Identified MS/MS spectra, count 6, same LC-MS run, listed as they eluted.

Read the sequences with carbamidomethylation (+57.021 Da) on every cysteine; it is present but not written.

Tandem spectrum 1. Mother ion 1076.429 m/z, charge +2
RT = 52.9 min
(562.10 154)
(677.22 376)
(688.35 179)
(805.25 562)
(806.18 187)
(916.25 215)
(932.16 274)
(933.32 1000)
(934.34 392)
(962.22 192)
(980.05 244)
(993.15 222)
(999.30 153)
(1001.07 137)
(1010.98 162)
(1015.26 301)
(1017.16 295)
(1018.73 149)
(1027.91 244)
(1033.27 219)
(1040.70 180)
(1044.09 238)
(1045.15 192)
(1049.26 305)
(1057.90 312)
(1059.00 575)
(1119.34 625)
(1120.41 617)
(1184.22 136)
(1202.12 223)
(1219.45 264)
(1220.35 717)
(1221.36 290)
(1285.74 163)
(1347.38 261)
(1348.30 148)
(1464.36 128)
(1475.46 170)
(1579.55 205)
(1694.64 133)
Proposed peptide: IDNDDDDETWQQDQQMR (0.99)
Theoretical neutral mass: 2150.8447 Da; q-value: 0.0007
Peaks accounted for: y4 at 562.10, y5 at 677.22, y6 at 805.25, y6 isotope at 806.18, y7-NH3 at 916.25, b8 at 932.16, y7 at 933.32, y7 isotope at 934.34, y15++ at 962.22, y16-H2O++ at 1010.98, b9-H2O at 1015.26, b9 at 1033.27, y8 at 1119.34, b10 at 1219.45, y9 at 1220.35, y9 isotope at 1221.36, b11 at 1347.38, b11 isotope at 1348.30, b12 at 1475.46, y12 at 1579.55, y13 at 1694.64

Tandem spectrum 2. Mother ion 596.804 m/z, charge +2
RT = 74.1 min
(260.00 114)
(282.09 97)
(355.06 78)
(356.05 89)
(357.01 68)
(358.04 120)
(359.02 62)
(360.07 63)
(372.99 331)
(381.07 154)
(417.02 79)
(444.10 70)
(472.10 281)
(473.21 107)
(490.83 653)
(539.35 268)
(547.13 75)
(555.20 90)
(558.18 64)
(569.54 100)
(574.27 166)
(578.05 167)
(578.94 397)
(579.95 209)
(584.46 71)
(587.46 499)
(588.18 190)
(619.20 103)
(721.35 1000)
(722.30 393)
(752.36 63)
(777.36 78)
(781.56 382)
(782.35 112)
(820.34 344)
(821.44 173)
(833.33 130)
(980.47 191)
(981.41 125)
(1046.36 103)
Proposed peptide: DPCVFNSIIK (0.99)
Theoretical neutral mass: 1191.5958 Da; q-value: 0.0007
Peaks accounted for: y2 at 260.00, b3-H2O at 355.06, b3-NH3 or y3-NH3 at 356.05, b3 at 372.99, a4 at 444.10, b4 at 472.10, b4 isotope at 473.21, y8++ at 490.83, y9++ at 539.35, y5 at 574.27, precursor-H2O++ at 587.46, b5 at 619.20, y6 at 721.35, y6 isotope at 722.30, y7 at 820.34, y7 isotope at 821.44, y8 at 980.47, y8 isotope at 981.41, b9 at 1046.36

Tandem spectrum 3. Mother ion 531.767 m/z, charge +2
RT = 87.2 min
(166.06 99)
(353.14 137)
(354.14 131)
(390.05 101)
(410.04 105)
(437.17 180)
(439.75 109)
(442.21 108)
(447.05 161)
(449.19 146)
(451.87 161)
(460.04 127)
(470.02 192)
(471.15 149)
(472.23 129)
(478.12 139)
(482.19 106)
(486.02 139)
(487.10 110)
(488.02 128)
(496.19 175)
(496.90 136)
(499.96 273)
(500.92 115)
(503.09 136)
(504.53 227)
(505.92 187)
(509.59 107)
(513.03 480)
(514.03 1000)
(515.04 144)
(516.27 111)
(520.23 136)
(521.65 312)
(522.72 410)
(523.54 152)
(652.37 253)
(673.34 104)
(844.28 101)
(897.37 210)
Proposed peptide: SMEVLLSHF (0.99)
Theoretical neutral mass: 1061.5216 Da; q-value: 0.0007
Peaks accounted for: y1 at 166.06, y3 at 390.05, b4 at 447.05, y4 at 503.09, precursor-H2O++ at 522.72, b6 at 673.34, y7 at 844.28, b8 at 897.37

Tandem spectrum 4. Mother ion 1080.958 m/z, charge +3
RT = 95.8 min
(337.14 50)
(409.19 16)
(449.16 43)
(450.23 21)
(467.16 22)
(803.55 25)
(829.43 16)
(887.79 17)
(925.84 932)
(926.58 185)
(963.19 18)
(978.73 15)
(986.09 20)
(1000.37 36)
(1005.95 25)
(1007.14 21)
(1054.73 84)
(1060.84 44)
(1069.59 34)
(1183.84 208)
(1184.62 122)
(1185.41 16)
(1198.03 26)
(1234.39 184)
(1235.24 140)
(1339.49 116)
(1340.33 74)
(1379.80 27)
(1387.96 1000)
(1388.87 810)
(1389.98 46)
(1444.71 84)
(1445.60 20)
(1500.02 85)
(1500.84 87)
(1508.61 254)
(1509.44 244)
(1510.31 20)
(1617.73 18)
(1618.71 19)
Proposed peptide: QPQLPPITPTPVVVRPPAPANIQPPSIIFR (0.90)
Theoretical neutral mass: 3239.8547 Da; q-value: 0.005
Peaks accounted for: b3-NH3 at 337.14, b4-H2O at 449.16, b4 at 467.16, b15-H2O++ at 803.55, y7 at 829.43, y26+++ at 925.84, y28+++ at 1005.95, y22++ at 1183.84, y23++ at 1234.39, y25++ at 1339.49, y26++ at 1387.96, y27++ at 1444.71, y28++ at 1508.61

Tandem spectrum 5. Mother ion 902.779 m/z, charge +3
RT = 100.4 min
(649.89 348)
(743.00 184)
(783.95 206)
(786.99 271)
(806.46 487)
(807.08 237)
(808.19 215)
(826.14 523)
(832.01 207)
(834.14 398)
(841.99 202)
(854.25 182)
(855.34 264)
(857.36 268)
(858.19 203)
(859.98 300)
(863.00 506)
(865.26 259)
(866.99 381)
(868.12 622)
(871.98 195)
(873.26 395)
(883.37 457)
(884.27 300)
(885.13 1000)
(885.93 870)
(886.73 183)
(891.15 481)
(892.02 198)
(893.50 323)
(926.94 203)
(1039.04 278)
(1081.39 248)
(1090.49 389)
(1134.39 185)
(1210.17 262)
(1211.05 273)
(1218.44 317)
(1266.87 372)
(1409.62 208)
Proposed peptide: VEAEVGPEELAGDIYYNNLENVIR (0.90)
Theoretical neutral mass: 2705.3184 Da; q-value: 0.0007
Peaks accounted for: b15++ at 786.99, y7 at 857.36, b19++ at 1039.04, y19++ at 1090.49, y9 at 1134.39, b22++ at 1210.17, b23++ at 1266.87, b14 at 1409.62

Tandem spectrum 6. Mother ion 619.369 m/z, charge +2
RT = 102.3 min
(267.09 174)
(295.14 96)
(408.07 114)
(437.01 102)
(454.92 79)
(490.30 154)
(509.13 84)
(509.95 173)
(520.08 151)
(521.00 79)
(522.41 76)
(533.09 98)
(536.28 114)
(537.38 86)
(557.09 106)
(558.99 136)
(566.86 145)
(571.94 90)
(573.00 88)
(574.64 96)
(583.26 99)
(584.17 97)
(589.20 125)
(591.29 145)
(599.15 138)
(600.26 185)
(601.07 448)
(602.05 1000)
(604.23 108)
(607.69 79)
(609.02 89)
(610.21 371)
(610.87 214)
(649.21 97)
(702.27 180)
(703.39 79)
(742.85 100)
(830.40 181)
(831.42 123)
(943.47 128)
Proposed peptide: FFIGAIVPVFK (0.99)
Theoretical neutral mass: 1236.7271 Da; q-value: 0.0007
Peaks accounted for: a2 at 267.09, b2 or y5++ at 295.14, b3 at 408.07, a4 at 437.01, y4 at 490.30, b5 at 536.28, y5 at 589.20, precursor-H2O++ at 610.21, b6 at 649.21, y6 at 702.27, y6 isotope at 703.39, y8 at 830.40, y8 isotope at 831.42, y9 at 943.47

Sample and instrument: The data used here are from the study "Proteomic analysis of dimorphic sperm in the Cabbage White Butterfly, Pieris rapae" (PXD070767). Sample species: Pieris rapae rapae. The study characterizes the sperm proteome of the Cabbage White butterfly, comparing fertilizing eupyrene sperm with anucleate apyrene sperm. Sperm morphs were separated by panning from wild-caught adult males, pooled three males per biological replicate (six per morph), and analyzed label-free with technical replicates. Sperm from ejaculatory duct separated by panning in PBS with protease inhibitor, pelleted; tryptic peptides on 50 cm PepMap C18, 240 min gradient, Orbitrap Fusion Lumos DDA positive mode, CID MS2; label-free quantification in Proteome Discoverer 2.4. The sample: health: wild-caught adult male. The proteins had been digested by trypsin. The instrument was Orbitrap Fusion Lumos, and the fragmentation method was CID. MS2 resolution: low (0.5 m/z tolerance).